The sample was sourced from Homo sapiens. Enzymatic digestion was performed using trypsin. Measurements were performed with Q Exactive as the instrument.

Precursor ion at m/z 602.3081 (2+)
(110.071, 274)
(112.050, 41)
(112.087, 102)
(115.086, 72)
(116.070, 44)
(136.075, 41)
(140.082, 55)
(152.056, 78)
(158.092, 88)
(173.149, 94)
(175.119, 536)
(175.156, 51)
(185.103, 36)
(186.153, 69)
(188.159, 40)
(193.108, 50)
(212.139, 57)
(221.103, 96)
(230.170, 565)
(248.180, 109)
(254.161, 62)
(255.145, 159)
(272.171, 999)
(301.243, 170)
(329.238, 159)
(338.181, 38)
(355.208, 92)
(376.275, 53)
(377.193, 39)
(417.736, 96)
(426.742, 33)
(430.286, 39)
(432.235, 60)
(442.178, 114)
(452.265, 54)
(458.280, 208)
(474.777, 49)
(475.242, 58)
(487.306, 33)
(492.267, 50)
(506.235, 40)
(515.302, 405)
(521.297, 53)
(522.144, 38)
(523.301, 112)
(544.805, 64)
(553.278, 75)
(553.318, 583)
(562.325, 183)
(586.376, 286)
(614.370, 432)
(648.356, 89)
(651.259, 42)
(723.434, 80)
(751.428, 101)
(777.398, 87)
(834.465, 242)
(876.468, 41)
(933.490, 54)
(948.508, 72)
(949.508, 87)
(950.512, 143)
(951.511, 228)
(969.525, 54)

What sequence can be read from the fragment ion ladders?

Precursor m/z 602.3081, charge 2+, neutral mass 1202.602 Da.

b ions: N-terminus first, starting mass one proton (1.007):
b1 329.238: +328.231 = V with the terminal +229.16
b2 458.280: +129.042 = E
b3 515.302: +57.022 = G
b4 614.370: +99.068 = V
b5 751.428: +137.058 = H
Mass difference, last b ion to MH+ minus H2O: 434.17 = residues left unassigned

That gives [TMT6plex]-VEGVH{434.17}; these steps do not settle the rest.

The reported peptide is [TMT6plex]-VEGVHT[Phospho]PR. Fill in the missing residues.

T[Phospho]PR accounts for the 434.17 gap (calc. 434.168).
Whole peptide: calculated 1202.601 Da, measured 1202.602.

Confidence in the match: 0.99
Peak assignments: y2 272.171, precursor-H3PO4²⁺ 553.318, tag ion 230.170, y1 175.119, b4 614.370, b3 515.302, a4 586.376, imm H 110.071, b6-H3PO4 834.465, b2 458.280, a1 301.243, y2-NH3 255.145, b1 329.238, imm R-NH3 112.087, b5 751.428, b6-H3PO4²⁺ 417.736, y3-H3PO4 355.208, y6-H3PO4 648.356, y1-NH3 158.092, y7-H3PO4 777.398, a5 723.434, y2-H2O 254.161, y4-H3PO4 492.267, a2 430.286, a3 487.306